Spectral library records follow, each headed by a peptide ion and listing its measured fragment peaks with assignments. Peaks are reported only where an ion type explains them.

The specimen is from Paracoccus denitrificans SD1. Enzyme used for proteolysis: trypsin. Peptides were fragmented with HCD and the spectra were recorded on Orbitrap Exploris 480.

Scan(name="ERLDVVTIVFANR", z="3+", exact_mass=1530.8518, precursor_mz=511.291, peakList=[
    (120.08, 53.78, "imm. F"),
    (175.12, 64.99, "y1"),
    (360.20, 24.48, "y3"),
    (398.22, 37.76, "b7-H2O++"),
    (507.27, 100.00, "y4"),
    (514.26, 26.41, "b4"),
    (606.33, 92.53, "y5"),
    (613.33, 50.21, "b5"),
    (712.39, 31.70, "b6"),
    (719.42, 26.32, "y6"),
    (795.44, 55.25, "b7-H2O"),
    (796.43, 10.51, "b7-NH3"),
    (813.44, 47.52, "b7"),
    (820.47, 26.89, "y7"),
    (926.52, 14.35, "b8")
])
Confidence: 99%

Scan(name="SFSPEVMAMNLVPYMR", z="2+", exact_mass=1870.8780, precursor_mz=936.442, peakList=[
    (136.08, 10.95, "imm. Y"),
    (175.12, 15.72, "y1"),
    (185.09, 4.99, "internal SP"),
    (199.11, 6.19, "internal PE-CO"),
    (207.11, 13.61, "a2"),
    (227.10, 23.02, "internal PE"),
    (235.11, 12.67, "b2"),
    (314.13, 10.90, "internal SPE"),
    (322.14, 6.08, "b3"),
    (326.17, 25.00, "internal PEV"),
    (413.20, 5.04, "internal SPEV"),
    (549.25, 7.23, "y4-NH3"),
    (566.28, 100.00, "y4"),
    (629.30, 3.15, "b6-H2O"),
    (647.30, 5.65, "b6"),
    (665.34, 18.84, "y5"),
    (775.88, 9.48, "y13++"),
    (778.43, 8.62, "y6"),
    (892.47, 26.90, "y7"),
    (1023.51, 27.78, "y8"),
    (1094.55, 36.50, "y9"),
    (1225.59, 55.13, "y10"),
    (1324.67, 18.74, "y11"),
    (1453.69, 5.94, "y12"),
    (1550.75, 16.85, "y13"),
    (1637.78, 5.67, "y14")
])
Confidence: 99%

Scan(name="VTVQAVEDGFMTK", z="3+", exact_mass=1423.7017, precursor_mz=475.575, peakList=[
    (102.06, 54.53, "imm. E"),
    (104.05, 92.99, "imm. M"),
    (120.08, 100.00, "imm. F"),
    (129.10, 50.76, "y1-H2O"),
    (147.11, 48.68, "y1"),
    (173.13, 31.06, "a2"),
    (201.12, 45.52, "b2"),
    (228.13, 46.15, "internal VQ"),
    (248.16, 66.00, "y2"),
    (282.18, 25.87, "b3-H2O"),
    (299.17, 35.96, "internal VQA"),
    (379.20, 53.21, "y3"),
    (400.22, 35.33, "internal TVQA"),
    (428.25, 39.27, "b4"),
    (481.28, 45.71, "b5-H2O"),
    (499.29, 58.01, "b5"),
    (583.29, 51.79, "y5"),
    (698.32, 75.89, "y6"),
    (809.35, 47.11, "y7-H2O"),
    (827.36, 78.44, "y7")
])
Confidence: 99%